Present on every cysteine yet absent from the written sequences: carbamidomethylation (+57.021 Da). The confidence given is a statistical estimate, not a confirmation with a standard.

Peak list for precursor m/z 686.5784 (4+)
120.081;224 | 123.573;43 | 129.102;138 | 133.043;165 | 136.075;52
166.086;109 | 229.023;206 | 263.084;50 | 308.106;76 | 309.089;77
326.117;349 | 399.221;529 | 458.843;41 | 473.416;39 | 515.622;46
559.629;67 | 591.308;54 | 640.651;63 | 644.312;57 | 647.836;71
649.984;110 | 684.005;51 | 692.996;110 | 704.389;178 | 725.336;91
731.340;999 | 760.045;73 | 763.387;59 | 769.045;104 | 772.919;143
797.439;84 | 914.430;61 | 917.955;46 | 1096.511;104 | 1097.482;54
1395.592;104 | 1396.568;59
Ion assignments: 120.081 F immonium, 133.043 C(cam) immonium, 166.086 y1, 308.106 y2-18, 326.117 y2, 399.221 b7^2, 515.622 b14^3, 591.308 b11^2, 647.836 b12^2, 649.984 b17^3, 692.996 b18^3, 704.389 b13^2, 731.340 b19^3, 769.045 b20^3, 772.919 b14^2, 797.439 b7, 1096.511 b19^2
What it could be:
- RIAGRQDPGTELLHCENEDLICF (confidence 99%)
Modifications: only the fixed ones
Chemical formula: C115H183N35O39S2
Calculated monoisotopic mass: 2742.2854 Da
Error: -0.3 ppm
Protein: Adenosine 5'-monophosphoramidase HINT3 (HINT3, Q9NQE9)
Species: Homo sapiens
Termini: one end was not made by the enzyme

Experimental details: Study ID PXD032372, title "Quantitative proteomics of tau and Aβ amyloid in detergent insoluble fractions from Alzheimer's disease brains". Organism(s): Homo sapiens. Experimental condition: material: frontal cortex; clinical group: Alzheimer's disease. Enzyme: Lys-N. Spectra were acquired by HCD fragmentation; the instrument was Orbitrap Eclipse.